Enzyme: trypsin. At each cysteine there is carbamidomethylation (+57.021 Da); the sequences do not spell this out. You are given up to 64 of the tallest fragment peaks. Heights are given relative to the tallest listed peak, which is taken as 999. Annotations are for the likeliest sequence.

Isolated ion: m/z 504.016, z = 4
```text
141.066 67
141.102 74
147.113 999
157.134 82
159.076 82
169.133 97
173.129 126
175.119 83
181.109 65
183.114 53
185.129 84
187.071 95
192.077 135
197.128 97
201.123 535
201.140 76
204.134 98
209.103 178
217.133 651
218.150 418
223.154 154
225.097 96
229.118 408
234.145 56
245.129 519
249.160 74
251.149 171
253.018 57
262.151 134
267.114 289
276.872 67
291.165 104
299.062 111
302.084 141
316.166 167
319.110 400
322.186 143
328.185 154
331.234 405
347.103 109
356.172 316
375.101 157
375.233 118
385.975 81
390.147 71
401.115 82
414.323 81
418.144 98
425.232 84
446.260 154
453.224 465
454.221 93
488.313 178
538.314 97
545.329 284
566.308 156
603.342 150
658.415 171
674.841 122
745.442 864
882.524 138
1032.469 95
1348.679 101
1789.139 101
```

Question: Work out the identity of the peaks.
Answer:
- y1, 147.113
- y2, 218.150
- y3, 331.234
- y4, 446.260
- y5, 545.329
- y6, 658.415
- y7, 745.442
- y12, 1348.679
- y12^2, 674.841
- b2, 197.128
- y2-NH3, 201.123
- a2, 169.133
- int. PFA, 316.166
- int. AHL, 322.186
- int. LVD, 328.185
- int. FAH, 356.172
- int. PFAH, 453.224
- int. PFAHL, 566.308

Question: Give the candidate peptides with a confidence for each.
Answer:
1. VPFAHLYDTSHSLVDLAK [secure]